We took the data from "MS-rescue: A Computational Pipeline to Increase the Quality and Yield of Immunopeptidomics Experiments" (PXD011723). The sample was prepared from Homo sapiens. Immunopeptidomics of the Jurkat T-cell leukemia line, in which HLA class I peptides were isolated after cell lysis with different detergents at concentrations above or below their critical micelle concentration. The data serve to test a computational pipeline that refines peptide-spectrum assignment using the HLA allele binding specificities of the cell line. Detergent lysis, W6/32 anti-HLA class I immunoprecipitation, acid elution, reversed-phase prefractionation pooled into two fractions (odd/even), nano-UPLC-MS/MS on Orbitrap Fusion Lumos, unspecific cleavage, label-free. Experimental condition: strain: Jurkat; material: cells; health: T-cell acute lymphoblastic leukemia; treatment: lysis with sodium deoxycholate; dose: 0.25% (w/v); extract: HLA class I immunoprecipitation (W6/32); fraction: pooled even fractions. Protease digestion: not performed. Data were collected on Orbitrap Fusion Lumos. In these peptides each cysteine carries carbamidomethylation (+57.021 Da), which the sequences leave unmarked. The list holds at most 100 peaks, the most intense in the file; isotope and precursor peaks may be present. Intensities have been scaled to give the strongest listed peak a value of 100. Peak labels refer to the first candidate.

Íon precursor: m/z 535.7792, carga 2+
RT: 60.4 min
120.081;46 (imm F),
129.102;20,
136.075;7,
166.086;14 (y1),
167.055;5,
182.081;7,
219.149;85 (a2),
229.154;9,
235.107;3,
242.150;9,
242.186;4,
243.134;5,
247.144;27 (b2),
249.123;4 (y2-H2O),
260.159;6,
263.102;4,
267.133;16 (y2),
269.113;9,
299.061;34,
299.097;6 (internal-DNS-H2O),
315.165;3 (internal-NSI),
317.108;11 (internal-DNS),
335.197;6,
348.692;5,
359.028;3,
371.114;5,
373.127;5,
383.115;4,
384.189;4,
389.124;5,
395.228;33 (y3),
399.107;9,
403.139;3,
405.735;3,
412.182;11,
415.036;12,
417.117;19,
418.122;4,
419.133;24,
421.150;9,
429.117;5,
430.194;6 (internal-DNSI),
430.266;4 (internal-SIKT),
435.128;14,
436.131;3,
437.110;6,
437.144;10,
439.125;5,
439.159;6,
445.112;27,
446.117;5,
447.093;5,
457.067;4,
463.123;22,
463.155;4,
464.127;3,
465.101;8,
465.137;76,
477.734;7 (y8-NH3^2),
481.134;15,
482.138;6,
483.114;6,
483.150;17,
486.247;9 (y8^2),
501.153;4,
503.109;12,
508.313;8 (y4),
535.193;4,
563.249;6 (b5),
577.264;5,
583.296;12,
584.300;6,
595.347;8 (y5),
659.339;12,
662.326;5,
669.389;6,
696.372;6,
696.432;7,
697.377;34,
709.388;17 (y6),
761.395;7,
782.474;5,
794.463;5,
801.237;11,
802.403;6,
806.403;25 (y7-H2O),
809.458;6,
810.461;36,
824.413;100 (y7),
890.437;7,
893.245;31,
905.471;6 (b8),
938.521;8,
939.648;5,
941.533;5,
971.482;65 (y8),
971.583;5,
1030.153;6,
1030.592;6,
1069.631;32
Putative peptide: VFDNSIKTF
Match probability: 0.99
Modifications: none
Chemical formula: C50H75N11O15
Calculated mass: 1069.5444 Da
Mass error: -0.5 ppm
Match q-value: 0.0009
Protein match: Tau-tubulin kinase 2 (TTBK2, Q6IQ55)
Position in protein: 279-287
Stretches of unproven order: none